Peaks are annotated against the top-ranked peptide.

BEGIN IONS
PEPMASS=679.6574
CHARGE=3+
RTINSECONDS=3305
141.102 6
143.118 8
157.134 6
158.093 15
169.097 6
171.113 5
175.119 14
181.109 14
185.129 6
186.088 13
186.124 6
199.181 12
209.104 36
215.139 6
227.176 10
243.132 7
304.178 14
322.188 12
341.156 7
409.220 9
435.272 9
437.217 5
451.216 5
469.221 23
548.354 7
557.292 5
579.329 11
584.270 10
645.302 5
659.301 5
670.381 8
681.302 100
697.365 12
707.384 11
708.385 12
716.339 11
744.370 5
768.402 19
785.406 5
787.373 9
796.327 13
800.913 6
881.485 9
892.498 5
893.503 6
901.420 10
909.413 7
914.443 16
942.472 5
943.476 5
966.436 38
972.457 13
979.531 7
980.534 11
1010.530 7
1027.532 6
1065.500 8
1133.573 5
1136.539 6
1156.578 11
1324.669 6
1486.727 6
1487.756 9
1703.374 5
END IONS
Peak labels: y1 +R (175.119), y3 +MY (469.221), y5 +PD (681.302), y5 2+ (341.156), y6 +D (796.327), y7 +L (909.413), y8 +G (966.436), y9 +V (1065.500), y10 +A (1136.539), b2 +NA (186.088), b8 (901.420), b8 2+ (451.216), b9 +A (972.457), a2 (158.093)
Suggested sequence: NAAGK[+57.0215]C[+57.0215]LEAVGLDPDMYR
Certainty: moderate, 65%
Alternative assignments: n/a

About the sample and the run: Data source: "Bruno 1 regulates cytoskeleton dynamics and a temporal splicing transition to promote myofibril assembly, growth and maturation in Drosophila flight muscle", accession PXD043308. The sample comes from Drosophila melanogaster. Sample conditions: material: flight muscle. For digestion, trypsin was used. The peptide ions were fragmented by HCD; the mass spectrometer was Q Exactive HF.